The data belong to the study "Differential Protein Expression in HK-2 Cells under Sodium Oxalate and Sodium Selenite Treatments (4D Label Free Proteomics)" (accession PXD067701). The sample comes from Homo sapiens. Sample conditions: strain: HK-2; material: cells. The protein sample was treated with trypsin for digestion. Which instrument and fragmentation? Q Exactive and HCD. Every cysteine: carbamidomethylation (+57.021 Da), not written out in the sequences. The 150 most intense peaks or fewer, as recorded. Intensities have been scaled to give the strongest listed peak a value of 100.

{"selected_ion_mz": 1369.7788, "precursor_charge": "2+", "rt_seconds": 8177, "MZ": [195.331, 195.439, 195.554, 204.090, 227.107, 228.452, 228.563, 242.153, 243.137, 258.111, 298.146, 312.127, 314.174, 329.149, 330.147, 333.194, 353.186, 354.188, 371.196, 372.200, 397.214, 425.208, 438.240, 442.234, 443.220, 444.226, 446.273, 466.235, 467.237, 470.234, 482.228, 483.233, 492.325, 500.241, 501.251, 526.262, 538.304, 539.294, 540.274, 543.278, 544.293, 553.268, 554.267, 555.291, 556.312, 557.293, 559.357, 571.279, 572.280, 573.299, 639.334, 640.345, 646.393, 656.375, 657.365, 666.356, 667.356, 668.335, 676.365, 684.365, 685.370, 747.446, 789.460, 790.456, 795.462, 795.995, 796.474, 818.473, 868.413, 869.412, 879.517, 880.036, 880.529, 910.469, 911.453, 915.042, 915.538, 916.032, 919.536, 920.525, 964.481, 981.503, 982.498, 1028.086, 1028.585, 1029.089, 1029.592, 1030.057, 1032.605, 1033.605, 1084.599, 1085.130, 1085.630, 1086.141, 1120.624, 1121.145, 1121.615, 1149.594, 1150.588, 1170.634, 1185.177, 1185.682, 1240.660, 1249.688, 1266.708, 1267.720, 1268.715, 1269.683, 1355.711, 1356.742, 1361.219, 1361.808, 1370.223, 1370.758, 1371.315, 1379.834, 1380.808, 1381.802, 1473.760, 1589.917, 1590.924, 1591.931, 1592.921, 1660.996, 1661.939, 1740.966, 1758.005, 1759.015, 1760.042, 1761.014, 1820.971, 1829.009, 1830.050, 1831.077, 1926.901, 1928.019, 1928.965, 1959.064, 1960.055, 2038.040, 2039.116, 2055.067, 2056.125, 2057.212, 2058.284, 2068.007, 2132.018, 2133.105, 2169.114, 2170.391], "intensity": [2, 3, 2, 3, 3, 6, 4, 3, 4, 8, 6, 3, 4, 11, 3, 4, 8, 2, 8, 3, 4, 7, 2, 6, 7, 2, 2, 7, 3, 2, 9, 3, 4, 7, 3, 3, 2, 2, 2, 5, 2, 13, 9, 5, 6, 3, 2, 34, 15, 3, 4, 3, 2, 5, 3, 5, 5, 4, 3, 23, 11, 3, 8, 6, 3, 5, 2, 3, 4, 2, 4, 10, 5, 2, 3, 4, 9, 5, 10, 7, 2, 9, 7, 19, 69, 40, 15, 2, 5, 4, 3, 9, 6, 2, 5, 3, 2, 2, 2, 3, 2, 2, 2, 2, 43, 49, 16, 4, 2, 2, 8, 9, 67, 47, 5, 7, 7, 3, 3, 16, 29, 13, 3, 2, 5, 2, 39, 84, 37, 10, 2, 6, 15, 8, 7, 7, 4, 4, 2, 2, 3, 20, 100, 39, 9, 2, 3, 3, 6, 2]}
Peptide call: ELQEALPEAPAPLLPHITATSLLGTR (prob. 0.99)
Mods: none | Precursor mass error: +15.2 ppm | Cleavages seen: 19 of 25 | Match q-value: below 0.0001 | Source protein: Bcl-2-like protein 13 (BCL2L13, Q9BXK5) | Location: 333-358 | Protein's organism: Homo sapiens | Residues whose order the peaks leave open: E1-L2, P7-E8, P12-L13, P15-H16, G24-R26
Marked peaks:
333.194	y3
446.273	y4
559.357	y5
646.393	y6
747.446	y7
818.473	y8
919.536	y9
1032.605	y10
1266.708	y12
1379.834	y13
1589.917	y15
795.462	y15++
1660.996	y16
1758.005	y17
879.517	y17++
915.042	y18++
1028.086	y20++
243.137	b2
371.196	b3
500.241	b4
571.279	b5
684.365	b6
910.469	b8
981.503	b9
1149.594	b11
1249.688	y12-NH3
1361.808	y13-H2O
353.186	b3-H2O
482.228	b4-H2O
553.268	b5-H2O
666.356	b6-H2O
964.481	b9-NH3
543.278	a5
1361.219	prec-NH3++
314.174	internal EAL
329.149	internal QEA
442.234	internal LQEA
466.235	internal PEAPA
492.325	internal PAPLL
354.188	b3-H2O isotope
372.200	b3 isotope
467.237	internal PEAPA isotope
483.233	b4-H2O isotope
554.267	b5-H2O isotope
572.280	b5 isotope
685.370	b6 isotope
982.498	b9 isotope
1033.605	y10 isotope
1150.588	b11 isotope
1267.720	y12 isotope
1268.715	y12 2nd isotope
1590.924	y15 isotope
1591.931	y15 2nd isotope
1592.921	y15 3rd isotope